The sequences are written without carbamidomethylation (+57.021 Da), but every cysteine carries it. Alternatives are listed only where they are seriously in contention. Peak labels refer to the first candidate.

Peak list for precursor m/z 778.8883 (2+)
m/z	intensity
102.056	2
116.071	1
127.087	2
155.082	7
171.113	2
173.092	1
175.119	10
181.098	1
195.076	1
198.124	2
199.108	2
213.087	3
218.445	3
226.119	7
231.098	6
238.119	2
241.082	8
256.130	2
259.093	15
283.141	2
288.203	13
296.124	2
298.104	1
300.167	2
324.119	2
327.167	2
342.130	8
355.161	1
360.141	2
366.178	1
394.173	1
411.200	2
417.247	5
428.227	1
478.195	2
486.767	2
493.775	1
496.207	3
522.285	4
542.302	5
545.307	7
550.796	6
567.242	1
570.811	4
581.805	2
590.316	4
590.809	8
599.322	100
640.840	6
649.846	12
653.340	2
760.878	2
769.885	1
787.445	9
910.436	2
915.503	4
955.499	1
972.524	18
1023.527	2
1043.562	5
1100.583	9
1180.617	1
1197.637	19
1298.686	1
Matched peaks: a1 at 102.06 | PG-CO internal at 127.09 | PG internal at 155.08 | TP-CO internal at 171.11 | y1 at 175.12 | TP-H2O internal at 181.10 | TP internal at 199.11 | PGA internal at 226.12 | a2 at 231.10 | TPG-H2O internal at 238.12 | b2-H2O at 241.08 | TPG internal at 256.13 | b2 at 259.09 | PGAG internal at 283.14 | y2 at 288.20 | TPGA internal at 327.17 | b3-H2O at 342.13 | b3 at 360.14 | PGAGQ internal at 411.20 | y3 at 417.25 | GQK[GG] internal at 428.23 | y7++ at 486.77 | b5-H2O at 496.21 | y8++ at 522.29 | y4 at 545.31 | y9++ at 550.80 | b6-H2O at 567.24 | y10-H2O++ at 590.32 | y10-NH3++ at 590.81 | y10++ at 599.32 | y11-H2O++ at 640.84 | y11++ at 649.85 | PGAGQK[GG] internal at 653.34 | p-H2O++ at 769.89 | y5 at 787.45 | y6 at 915.50 | y7-NH3 at 955.50 | y7 at 972.52 | y8 at 1043.56 | y9 at 1100.58 | y10-NH3 at 1180.62 | y10 at 1197.64 | y11 at 1298.69
First choice: EETPGAGQK[GG]QELR
Confidence in the match: 0.99
Alternatives: nothing close
Modifications: a diglycine remnant of ubiquitin on K9 | Share of listed intensity explained: 88% | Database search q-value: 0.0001 | Protein: Equilibrative nucleobase transporter 1 (SLC43A3, Q8NBI5) | Species: Homo sapiens | Order not shown by the fragments: none

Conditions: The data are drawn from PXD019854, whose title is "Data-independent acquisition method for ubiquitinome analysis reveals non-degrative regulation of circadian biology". Sample species: Homo sapiens. Sample conditions: strain: U2OS; material: cells; treatment: MG132 (proteasome inhibitor); dose: 10 µM; time: 4 h; medium: DMEM with 10% fetal bovine serum; extract: diGly (K-ε-GG) antibody enrichment; fraction: pool P2. Protease used: trypsin. The fragmentation method was HCD, and the measurements were made on Q Exactive.